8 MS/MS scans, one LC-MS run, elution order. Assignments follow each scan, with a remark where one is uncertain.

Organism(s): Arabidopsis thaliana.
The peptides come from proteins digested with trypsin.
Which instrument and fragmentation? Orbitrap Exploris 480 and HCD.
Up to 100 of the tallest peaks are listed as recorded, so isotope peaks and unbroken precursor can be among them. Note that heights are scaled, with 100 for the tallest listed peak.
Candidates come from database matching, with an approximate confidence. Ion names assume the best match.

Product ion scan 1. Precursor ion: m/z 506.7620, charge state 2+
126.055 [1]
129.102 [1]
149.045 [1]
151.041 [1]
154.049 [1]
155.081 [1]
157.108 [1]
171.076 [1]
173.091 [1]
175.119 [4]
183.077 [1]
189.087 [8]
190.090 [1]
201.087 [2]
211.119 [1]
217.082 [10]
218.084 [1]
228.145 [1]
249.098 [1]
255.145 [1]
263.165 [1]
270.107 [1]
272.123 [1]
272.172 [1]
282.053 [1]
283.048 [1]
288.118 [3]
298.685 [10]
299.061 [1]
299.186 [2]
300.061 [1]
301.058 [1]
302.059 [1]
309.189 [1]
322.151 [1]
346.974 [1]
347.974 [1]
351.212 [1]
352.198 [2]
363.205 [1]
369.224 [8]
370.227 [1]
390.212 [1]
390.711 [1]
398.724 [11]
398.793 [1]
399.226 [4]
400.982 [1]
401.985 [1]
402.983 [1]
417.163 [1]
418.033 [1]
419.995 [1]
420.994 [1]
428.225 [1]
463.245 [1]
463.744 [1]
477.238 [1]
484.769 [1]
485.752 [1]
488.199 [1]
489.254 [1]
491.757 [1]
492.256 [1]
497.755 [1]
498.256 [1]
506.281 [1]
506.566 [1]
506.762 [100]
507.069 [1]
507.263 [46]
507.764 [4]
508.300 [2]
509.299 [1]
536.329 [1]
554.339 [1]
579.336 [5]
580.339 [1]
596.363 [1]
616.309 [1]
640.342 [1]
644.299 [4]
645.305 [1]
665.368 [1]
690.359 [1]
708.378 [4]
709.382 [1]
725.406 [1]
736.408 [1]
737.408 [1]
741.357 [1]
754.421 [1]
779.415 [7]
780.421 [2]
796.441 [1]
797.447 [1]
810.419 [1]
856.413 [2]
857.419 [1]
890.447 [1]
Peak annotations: -
Top candidate: no reliable match
Measured neutral mass: 1011.509 Da

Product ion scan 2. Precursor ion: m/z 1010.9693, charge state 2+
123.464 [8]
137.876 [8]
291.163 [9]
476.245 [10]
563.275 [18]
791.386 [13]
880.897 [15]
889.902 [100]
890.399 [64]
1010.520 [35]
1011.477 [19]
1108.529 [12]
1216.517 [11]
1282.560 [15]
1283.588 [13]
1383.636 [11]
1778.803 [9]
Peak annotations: 291.163 y(3); 476.245 y(5); 563.275 y(6); 791.386 y(8); 880.897 y(19)-H2O++; 889.902 y(19)++; 890.399 y(19)++ 13C; 1108.529 y(11); 1282.560 y(13); 1383.636 y(14); 1778.803 y(19)
Top candidate: LEPGGPSTSSSTEEVSGQSGK, probability 90%
Modifications: none
Elemental formula: C81H133N23O37
Monoisotopic mass: 2019.9233 Da
Measured neutral mass: 2019.924 Da

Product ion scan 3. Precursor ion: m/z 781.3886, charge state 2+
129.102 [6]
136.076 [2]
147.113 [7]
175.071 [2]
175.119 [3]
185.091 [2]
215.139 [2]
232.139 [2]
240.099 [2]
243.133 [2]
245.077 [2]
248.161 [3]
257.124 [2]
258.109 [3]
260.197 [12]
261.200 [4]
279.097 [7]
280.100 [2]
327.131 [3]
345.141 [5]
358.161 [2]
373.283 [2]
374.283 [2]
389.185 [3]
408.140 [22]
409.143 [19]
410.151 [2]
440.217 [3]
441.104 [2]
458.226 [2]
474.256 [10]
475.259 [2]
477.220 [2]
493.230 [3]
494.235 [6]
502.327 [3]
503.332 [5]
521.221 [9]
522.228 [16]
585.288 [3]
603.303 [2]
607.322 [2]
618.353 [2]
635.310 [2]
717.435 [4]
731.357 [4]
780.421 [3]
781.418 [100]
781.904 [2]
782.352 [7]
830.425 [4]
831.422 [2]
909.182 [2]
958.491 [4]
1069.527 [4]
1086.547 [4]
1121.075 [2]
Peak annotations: 129.102 y(1)-H2O; 147.113 y(1); 175.071 b(2); 248.161 y(2); 258.109 b(3)-H2O; 345.141 b(4)-H2O; 458.226 b(5)-H2O; 474.256 y(4); 475.259 y(4) 13C; 585.288 y(5)-H2O; 603.303 y(5); 731.357 y(6); 830.425 y(7); 831.422 y(7) 13C; 958.491 y(8); 1086.547 y(9)
Top candidate: SSTSIQQVQEPETK, probability 99%
Modifications: none
Elemental formula: C64H108N18O27
Monoisotopic mass: 1560.7631 Da
Measured neutral mass: 1560.763 Da

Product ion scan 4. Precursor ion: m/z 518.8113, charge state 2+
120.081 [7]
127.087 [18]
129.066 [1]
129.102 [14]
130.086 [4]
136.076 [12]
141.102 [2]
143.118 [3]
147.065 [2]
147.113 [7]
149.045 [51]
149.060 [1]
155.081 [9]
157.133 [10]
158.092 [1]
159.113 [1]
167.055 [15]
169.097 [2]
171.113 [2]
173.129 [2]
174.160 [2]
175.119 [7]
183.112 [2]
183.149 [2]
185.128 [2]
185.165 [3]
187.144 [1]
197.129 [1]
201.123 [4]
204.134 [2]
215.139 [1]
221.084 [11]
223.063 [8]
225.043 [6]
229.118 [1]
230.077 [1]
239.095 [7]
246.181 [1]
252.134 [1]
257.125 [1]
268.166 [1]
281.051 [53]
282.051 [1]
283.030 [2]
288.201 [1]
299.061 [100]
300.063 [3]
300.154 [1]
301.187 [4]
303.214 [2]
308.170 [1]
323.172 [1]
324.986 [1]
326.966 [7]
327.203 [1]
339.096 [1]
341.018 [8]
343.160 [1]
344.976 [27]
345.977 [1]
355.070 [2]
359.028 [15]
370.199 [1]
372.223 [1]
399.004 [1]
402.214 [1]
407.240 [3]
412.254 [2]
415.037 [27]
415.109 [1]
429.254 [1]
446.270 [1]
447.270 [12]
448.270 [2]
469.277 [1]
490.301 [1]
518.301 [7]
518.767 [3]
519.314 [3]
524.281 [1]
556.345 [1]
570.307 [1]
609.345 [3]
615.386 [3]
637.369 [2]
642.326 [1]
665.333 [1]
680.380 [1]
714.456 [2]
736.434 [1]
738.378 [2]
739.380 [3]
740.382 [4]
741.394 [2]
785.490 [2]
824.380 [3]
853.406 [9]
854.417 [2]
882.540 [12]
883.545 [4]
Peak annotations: 127.087 a(2); 129.102 y(1)-H2O; 130.086 y(1)-NH3; 147.113 y(1); 155.081 b(2); 246.181 y(2); 252.134 b(3); 323.172 b(4); 490.301 y(10)++; 615.386 y(6); 714.456 y(7); 785.490 y(8); 882.540 y(9); 883.545 y(9) 13C
Top candidate: GPPAVGQALVK, probability 90%
Modifications: none
Elemental formula: C47H81N13O13
Monoisotopic mass: 1035.6077 Da
Measured neutral mass: 1035.608 Da
Further peaks fit a co-eluting peptide: AIDEYASLR (2+, m/z 519.27): 175.119 y(1); 185.128 b(2); 288.201 y(2); 300.154 b(3); 446.270 y(4); 738.378 y(6); 853.406 y(7)

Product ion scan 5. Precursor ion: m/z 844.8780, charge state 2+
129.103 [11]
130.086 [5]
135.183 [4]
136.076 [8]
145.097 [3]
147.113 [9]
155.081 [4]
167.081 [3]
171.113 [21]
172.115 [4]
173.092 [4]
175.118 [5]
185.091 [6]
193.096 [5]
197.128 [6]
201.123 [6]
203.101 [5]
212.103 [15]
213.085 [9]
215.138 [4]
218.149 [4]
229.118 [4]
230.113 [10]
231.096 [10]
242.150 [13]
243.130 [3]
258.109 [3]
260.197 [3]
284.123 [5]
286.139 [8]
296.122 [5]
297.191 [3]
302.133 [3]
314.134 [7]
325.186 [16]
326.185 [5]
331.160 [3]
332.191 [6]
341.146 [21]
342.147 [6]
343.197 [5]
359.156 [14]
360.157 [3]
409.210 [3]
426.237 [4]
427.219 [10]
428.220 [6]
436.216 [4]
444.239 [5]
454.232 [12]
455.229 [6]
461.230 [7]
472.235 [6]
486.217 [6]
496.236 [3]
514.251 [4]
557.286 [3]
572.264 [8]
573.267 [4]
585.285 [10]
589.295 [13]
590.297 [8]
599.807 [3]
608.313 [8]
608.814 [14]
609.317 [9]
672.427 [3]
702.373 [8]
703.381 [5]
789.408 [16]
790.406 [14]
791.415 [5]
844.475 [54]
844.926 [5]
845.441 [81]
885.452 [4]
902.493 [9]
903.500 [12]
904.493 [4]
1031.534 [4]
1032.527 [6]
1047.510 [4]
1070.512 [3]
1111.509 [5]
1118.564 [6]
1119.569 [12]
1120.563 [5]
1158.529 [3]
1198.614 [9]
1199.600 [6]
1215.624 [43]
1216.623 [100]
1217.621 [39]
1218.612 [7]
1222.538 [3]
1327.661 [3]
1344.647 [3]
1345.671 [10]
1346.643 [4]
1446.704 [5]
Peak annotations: 129.103 y(1)-H2O; 130.086 y(1)-NH3; 136.076 immonium Y; 147.113 y(1); 201.123 a(2); 229.118 b(2); 286.139 b(3); 1047.510 y(10)-CH4SO; 1111.509 y(10); 1222.538 y(11)-H2O
Top candidate: DIGYEGPNGTM[Oxidation]EYVK, probability 90%
Modifications: oxidation on M11
Elemental formula: C73H109N17O27S
Monoisotopic mass: 1687.7400 Da
Measured neutral mass: 1687.741 Da
Further peaks fit a co-eluting peptide: IGATEPSELSIQENAK (2+, m/z 843.93): 171.113 b(2); 218.149 y(2); 242.150 b(3); 332.191 y(3); 343.197 b(4); 589.295 y(5); 702.373 y(6); 789.408 y(7); 902.493 y(8); 1031.534 y(9); 1118.564 y(10); 1215.624 y(11)

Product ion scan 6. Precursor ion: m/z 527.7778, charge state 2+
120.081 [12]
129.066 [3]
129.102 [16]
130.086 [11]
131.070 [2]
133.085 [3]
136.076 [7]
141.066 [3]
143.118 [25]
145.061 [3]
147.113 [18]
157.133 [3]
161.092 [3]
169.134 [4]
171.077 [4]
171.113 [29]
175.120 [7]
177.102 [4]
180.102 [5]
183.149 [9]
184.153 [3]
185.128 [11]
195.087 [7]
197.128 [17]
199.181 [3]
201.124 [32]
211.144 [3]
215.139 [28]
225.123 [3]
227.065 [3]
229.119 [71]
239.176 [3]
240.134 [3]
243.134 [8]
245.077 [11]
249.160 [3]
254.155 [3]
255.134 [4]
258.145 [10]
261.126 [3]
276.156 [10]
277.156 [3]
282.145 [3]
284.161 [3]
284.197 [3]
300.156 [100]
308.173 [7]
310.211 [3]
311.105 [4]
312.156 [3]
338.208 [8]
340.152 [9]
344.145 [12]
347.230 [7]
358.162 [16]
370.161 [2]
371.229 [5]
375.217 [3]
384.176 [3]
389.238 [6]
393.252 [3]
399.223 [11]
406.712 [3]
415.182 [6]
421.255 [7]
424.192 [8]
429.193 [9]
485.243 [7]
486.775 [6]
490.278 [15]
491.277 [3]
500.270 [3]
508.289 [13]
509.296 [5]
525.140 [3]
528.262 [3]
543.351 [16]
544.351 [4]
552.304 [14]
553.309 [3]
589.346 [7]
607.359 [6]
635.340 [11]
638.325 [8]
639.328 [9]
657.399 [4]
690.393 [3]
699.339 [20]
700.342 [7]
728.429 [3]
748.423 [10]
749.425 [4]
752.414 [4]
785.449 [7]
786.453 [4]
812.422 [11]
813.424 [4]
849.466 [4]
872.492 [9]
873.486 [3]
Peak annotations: 129.102 y(1)-H2O; 130.086 y(1)-NH3; 136.076 immonium Y; 147.113 y(1); 215.139 a(2); 225.123 b(2)-H2O; 243.134 b(2); 258.145 y(2)-H2O; 276.156 y(2); 277.156 y(2) 13C; 338.208 b(3)-H2O; 371.229 y(3)-H2O; 389.238 y(3); 406.712 y(6)++; 485.243 b(4)-H2O; 552.304 y(4); 553.309 y(4) 13C; 635.340 y(5)-CH4SO; 699.339 y(5); 700.342 y(5) 13C; 748.423 y(6)-CH4SO; 749.425 y(6)-CH4SO 13C; 812.422 y(6); 813.424 y(6) 13C
Top candidate: ELIM[Oxidation]YLEK, probability 99%
Modifications: oxidation on M4
Elemental formula: C48H79N9O15S
Monoisotopic mass: 1053.5416 Da
Measured neutral mass: 1053.541 Da

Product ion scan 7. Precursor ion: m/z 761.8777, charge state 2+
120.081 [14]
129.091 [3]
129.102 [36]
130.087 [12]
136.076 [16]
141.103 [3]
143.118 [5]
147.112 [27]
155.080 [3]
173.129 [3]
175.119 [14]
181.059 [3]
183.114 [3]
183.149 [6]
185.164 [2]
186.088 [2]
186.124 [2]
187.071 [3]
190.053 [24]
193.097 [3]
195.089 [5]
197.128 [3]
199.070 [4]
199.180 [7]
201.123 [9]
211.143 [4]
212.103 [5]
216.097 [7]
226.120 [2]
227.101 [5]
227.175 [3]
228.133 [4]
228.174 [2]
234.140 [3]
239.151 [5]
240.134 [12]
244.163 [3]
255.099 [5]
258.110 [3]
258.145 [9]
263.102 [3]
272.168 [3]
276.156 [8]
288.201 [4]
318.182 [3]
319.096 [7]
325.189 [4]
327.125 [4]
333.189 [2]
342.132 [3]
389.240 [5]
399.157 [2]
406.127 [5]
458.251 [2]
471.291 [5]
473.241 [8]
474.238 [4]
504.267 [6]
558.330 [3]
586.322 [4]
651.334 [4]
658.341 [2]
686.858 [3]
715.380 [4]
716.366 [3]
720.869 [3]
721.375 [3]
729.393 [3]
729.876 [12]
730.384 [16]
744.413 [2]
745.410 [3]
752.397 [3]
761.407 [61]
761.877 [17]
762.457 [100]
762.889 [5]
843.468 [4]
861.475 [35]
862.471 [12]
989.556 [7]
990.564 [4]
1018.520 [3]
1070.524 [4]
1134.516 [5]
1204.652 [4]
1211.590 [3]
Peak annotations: 120.081 immonium F; 129.102 y(1)-H2O; 130.087 y(1)-NH3; 147.112 y(1); 190.053 b(1); 255.099 b(2)-CH4SO; 258.145 y(2)-H2O; 276.156 y(2); 319.096 b(2); 342.132 b(3)-CH4SO; 389.240 y(3); 406.127 b(3); 473.241 int(PIFD); 504.267 y(4); 586.322 int(PIFDL); 651.334 y(5); 658.341 y(11)-H2O++; 729.876 parent-CH4SO++; 730.384 parent-CH4SO++ 13C; 761.877 parent++; 843.468 y(7)-H2O; 861.475 y(7); 862.471 y(7) 13C; 989.556 y(8); 990.564 y(8) 13C; 1134.516 b(9); 1204.652 y(10)
Top candidate: [Acetyl]-M[Oxidation]ESQKPIFDLEK, probability 99%
Modifications: acetylation on the N-terminus and oxidation on M1
Elemental formula: C67H107N15O23S
Monoisotopic mass: 1521.7385 Da
Measured neutral mass: 1521.741 Da

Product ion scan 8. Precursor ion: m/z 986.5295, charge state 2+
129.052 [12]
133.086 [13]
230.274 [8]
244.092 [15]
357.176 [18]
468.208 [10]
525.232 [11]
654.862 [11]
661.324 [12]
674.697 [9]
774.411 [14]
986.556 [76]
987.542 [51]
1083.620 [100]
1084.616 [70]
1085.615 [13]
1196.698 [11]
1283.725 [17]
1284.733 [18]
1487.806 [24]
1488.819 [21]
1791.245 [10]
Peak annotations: 244.092 b(2); 357.176 b(3); 468.208 b(4)-NH3; 525.232 b(5)-NH3; 661.324 y(6); 774.411 y(7); 1083.620 y(10); 1084.616 y(10) 13C; 1085.615 y(10) 13C2; 1196.698 y(11); 1283.725 y(12); 1284.733 y(12) 13C; 1487.806 y(14); 1488.819 y(14) 13C
Top candidate: QDLQGFSIPVILVENSGR, probability 90%
Modifications: none
Elemental formula: C87H142N24O28
Monoisotopic mass: 1971.0425 Da
Measured neutral mass: 1971.044 Da